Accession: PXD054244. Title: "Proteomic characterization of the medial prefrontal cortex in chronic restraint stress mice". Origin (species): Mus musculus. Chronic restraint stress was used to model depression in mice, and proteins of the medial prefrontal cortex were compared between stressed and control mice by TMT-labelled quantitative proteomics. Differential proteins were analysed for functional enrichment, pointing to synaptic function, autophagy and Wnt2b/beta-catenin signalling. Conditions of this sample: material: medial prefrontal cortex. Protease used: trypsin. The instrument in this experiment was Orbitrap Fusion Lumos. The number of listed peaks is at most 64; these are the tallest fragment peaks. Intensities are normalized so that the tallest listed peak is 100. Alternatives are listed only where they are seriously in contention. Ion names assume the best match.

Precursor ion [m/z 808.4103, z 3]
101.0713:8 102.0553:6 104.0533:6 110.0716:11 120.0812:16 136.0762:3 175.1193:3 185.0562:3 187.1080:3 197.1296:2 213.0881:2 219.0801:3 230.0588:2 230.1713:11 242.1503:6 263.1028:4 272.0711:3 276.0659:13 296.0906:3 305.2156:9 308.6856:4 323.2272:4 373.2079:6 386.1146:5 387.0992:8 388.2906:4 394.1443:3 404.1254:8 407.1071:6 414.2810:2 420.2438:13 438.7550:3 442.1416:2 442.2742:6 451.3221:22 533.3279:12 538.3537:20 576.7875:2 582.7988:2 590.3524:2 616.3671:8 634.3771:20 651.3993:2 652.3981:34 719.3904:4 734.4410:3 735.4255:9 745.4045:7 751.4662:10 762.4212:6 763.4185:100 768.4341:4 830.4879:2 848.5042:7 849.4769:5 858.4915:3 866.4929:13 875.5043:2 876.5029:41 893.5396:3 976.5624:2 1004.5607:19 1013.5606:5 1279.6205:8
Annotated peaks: 101.07 [Q immonium]; 102.06 [E immonium]; 104.05 [M immonium]; 120.08 [F immonium]; 242.15 [IQ internal]; 263.10 [FD internal]; 276.07 [C(+57.02)D internal]; 305.22 [intact tag]; 394.14 [DMF internal]; 404.13 [QC(+57.02)D internal]; 407.11 [C(+57.02)DM internal]; 420.24 [b1]; 451.32 [y1]; 533.33 [b2]; 538.35 [y2]; 616.37 [b3-H2O]; 634.38 [b3]; 652.40 [y3]; 734.44 [y4-NH3]; 735.43 [a4]; 745.40 [b4-H2O]; 751.47 [y4]; 763.42 [b4]; 848.50 [a5]; 858.49 [b5-H2O]; 866.49 [y5]; 876.50 [b5]; 976.56 [a6]; 1004.56 [b6]; 1013.56 [y6]; 1279.62 [b8]
Top candidate: (+304.21)-DLTEIQC(+57.02)DMFDVNSK(+304.21)
Certainty: 99%
Formula: C91[13C]14H169N21[15N]4O35S2
Precursor mass error: +3.5 ppm
From protein: Microtubule-actin cross-linking factor 1, isoforms 1/2/3/4 (Macf1, Q9QXZ0)
Taxon: Mus musculus
Precursor neutral mass: 2422.209 Da
Order not shown by the fragments: C7-D8